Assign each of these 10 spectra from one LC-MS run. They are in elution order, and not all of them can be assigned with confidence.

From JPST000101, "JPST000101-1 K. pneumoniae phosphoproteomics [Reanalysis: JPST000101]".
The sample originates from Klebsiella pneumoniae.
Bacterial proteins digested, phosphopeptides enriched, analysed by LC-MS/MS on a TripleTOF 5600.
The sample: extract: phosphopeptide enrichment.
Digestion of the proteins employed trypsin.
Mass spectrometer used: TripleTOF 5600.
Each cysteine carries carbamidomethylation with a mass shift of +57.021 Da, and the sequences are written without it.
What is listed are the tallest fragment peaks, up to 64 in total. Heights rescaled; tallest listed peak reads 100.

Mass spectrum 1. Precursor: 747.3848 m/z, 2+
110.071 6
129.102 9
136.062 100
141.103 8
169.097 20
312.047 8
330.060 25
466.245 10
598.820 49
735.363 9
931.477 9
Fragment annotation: 598.820 y12++, 169.097 b2, 466.245 y9++, 735.363 y7, 931.477 y9, 141.103 a2
Peptide: APEPPAPVSESVSAR
Assignment confidence: highly likely
Chemical formula: C64H104N18O23; Share of listed intensity explained: 41%; Order not shown by the fragments: A1-P2, P4-A6, P7-V8, S9-R15

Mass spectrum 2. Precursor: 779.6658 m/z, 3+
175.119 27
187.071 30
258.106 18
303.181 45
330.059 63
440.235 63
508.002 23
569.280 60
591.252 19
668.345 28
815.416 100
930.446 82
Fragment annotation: 815.416 y6, 930.446 y7, 440.235 y3, 569.280 y4, 303.181 y2, 187.071 b2, 668.345 y5, 175.119 y1, 258.106 b3
Peptide: DAASVHGESGM[Oxidation]EGYDFVEHQR
Assignment confidence: highly likely
Chemical formula: C97H141N29O37S; Share of listed intensity explained: 81%; Order not shown by the fragments: D1-A2, S4-Y14

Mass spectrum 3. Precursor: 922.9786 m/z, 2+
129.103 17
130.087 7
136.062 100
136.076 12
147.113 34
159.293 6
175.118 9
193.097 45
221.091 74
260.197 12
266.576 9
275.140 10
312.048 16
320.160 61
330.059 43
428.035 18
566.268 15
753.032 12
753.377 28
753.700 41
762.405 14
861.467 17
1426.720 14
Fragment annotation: 221.091 b2, 320.160 b3, 193.097 a2, 147.113 y1, 129.103 y1-H2O, 861.467 y8, 1426.720 y13, 762.405 y7, 260.197 y2, 136.076 imm(Y), 130.087 y1-NH3
Peptide: GYVVTNNHVVDNATTIK
Assignment confidence: highly likely
Chemical formula: C80H129N23O27; Share of listed intensity explained: 50%; Order not shown by the fragments: G1-Y2, T5-V9, D11-T15

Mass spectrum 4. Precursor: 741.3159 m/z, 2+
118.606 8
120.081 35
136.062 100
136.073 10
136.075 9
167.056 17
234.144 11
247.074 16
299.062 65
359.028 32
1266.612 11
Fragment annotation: 120.081 imm(F), 247.074 b2, 234.144 y2
Peptide: DMFLDDQGNPDSK
Assignment confidence: about even

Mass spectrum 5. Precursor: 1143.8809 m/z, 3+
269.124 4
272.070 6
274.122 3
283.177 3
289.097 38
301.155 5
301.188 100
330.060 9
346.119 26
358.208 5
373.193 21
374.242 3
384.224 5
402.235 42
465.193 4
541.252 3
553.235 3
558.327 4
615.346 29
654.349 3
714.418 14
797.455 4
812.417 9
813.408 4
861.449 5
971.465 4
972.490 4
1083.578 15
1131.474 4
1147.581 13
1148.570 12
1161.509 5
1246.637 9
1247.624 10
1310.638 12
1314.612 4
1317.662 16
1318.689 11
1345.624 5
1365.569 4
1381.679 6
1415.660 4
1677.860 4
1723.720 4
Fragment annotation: 301.188 y3, 402.235 y4, 289.097 CQ internal, 615.346 y7, 346.119 CQG internal, 373.193 b3, 1083.578 y12-CH4SO, 714.418 y8, 1147.581 y12, 1310.638 y13, 1246.637 y13-CH4SO, 1381.679 y14, 384.224 y4-H2O, 861.449 y9, 558.327 y6, 972.490 y10-NH3, 797.455 y9-CH4SO, 283.177 y3-H2O, 541.252 b5-NH3, 274.122 IC internal
Peptide: VICQGFTGSQGTFHSEQAIAYGTQM[Oxidation]VGGVTPGK
Assignment confidence: highly likely
Chemical formula: C148H229N41O49S2; Share of listed intensity explained: 71%; Order not shown by the fragments: V1-C3, Q4-I19, G22-Q24, G28-V29, P31-K33

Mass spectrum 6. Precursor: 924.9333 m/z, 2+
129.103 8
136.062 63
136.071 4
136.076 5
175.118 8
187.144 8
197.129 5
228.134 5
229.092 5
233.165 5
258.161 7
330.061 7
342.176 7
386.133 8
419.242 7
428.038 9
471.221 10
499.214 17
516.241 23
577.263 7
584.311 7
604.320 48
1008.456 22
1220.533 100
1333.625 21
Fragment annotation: 1220.533 y11, 604.320 y5, 516.241 b5, 1008.456 y9, 1333.625 y12, 499.214 b5-NH3, 386.133 b4-NH3, 175.118 y1, 419.242 y3, 342.176 NNL internal, 229.092 NN internal, 228.134 NL internal
Peptide: SSNNLLPDSMADANPFR
Assignment confidence: highly likely
Chemical formula: C77H121N23O28S; Share of listed intensity explained: 65%; Order not shown by the fragments: S1-L5, P7-D8, S9-D12, A13-N14, P15-F16

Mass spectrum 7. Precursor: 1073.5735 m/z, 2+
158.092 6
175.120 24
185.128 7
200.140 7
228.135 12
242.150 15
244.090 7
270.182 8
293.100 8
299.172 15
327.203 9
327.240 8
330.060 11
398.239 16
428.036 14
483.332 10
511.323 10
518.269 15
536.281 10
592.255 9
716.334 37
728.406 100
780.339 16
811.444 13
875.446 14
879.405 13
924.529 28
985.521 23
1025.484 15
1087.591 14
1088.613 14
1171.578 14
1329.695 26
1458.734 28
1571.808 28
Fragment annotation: 728.406 y6, 924.529 y8-CH4SO, 1458.734 y12-CH4SO, 1329.695 y11-CH4SO, 175.120 y1, 242.150 b3, 518.269 y4, 299.172 AGIG internal, 875.446 y7, 1087.591 y9-CH4SO, 811.444 y7-CH4SO, 228.135 GIG internal, 511.323 b6, 483.332 a6, 327.203 GIGV internal, 270.182 IGV internal, 185.128 b2, 158.092 y1-NH3
Peptide: LAGIGVIENQYLM[Oxidation]PLNQTR
Assignment confidence: highly likely
Chemical formula: C94H156N26O29S; Share of listed intensity explained: 59%; Order not shown by the fragments: L1-A2, I4-V6, I7-L12, P14-L15, N16-T18

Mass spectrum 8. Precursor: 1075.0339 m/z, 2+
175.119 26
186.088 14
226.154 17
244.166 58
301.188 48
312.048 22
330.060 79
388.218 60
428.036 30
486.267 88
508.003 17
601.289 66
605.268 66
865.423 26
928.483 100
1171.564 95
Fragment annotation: 928.483 b8, 1171.564 b11, 486.267 b4, 601.289 b5, 605.268 y6, 388.218 y4, 244.166 y2, 301.188 y3, 865.423 y8, 226.154 y2-H2O
Peptide: RTLDDVIDGADIFLGCSGPK
Assignment confidence: highly likely
Chemical formula: C92H149N25O32S; Share of listed intensity explained: 77%; Order not shown by the fragments: R1-D4, V6-D8, G9-D11, F13-L14, G15-C16, P19-K20

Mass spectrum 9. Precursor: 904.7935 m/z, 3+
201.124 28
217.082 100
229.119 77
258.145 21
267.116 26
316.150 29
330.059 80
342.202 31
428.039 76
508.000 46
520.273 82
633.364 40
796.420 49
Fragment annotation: 217.082 b2, 520.273 y5, 229.119 EV internal, 796.420 y7, 342.202 IVE internal, 316.150 b3, 201.124 IS internal
Peptide: SEVVEGVIVEEGSVISM[Oxidation]GVYLGQSTK
Assignment confidence: about even

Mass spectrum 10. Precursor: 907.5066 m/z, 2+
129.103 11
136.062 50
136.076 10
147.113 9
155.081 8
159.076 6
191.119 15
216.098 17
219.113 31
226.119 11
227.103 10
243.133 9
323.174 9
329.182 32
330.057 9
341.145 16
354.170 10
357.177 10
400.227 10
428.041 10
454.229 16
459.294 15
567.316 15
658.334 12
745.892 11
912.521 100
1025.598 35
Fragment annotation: 912.521 y8, 1025.598 y9, 329.182 y3-NH3, 219.113 b2, 216.098 SQ internal, 454.229 LPEN internal, 341.145 PEN internal, 567.316 PENLL internal, 191.119 a2, 459.294 y4, 129.103 y1-H2O, 227.103 PE internal, 357.177 ENL internal, 243.133 LE internal, 147.113 y1, 159.076 AS internal
Peptide: FASQLELLPENLLQAK
Assignment confidence: about even
Close rivals: FASQIELLPENLLQAK [about even]
Leucine and isoleucine cannot be told apart here.